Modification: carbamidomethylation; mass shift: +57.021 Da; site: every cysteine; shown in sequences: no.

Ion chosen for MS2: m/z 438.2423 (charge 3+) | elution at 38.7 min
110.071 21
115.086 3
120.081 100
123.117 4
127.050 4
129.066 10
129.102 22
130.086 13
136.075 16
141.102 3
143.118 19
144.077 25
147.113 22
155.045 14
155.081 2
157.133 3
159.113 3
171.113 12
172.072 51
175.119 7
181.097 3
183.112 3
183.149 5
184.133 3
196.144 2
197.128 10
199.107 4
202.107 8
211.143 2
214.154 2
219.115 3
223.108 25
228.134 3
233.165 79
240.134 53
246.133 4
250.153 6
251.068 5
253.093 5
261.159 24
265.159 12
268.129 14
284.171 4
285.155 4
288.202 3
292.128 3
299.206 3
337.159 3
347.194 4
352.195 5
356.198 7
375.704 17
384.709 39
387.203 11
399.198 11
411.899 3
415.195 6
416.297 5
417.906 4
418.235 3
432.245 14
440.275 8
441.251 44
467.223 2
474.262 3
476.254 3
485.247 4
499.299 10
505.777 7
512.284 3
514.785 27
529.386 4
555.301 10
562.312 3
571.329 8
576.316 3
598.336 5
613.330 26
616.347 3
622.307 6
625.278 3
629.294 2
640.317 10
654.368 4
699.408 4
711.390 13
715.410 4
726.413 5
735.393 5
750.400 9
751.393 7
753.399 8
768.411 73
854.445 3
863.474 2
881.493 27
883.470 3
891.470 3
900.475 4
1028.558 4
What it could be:
1. [Carbamyl]-QLFLGGVDRHK | 45%
2. [Carbamyl]-QIFLGGVDRHK | 45%
Mass alone cannot separate the I and L versions.
Peak annotations (best match):
110.071 → imm H
120.081 → imm F
129.102 → y1-18
130.086 → y1-17
143.118 → int. LG-28
144.077 → a1
147.113 → y1
171.113 → int. LG
172.072 → b1
228.134 → int. LGG
233.165 → int. LF-28
261.159 → int. LF
268.129 → b2-17
284.171 → y2
285.155 → b2
347.194 → y6-18^2+
356.198 → y6^2+
375.704 → y7-18^2+
384.709 → y7^2+
415.195 → b3-17
440.275 → y3
441.251 → y8^2+
505.777 → y9-18^2+
514.785 → y9^2+
555.301 → y4
571.329 → y10^2+
654.368 → y5
711.390 → y6
750.400 → y7-18
768.411 → y7
881.493 → y8
1028.558 → y9

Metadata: Organisms in this study: Homo sapiens and Mus musculus. The sample: strain: C57BL/6; material: cerebellum; genotype: wild type; extract: whole tissue lysate (8 M urea); method: Orbitrap Exploris 480. The protease used was trypsin. Fragmentation mode: HCD.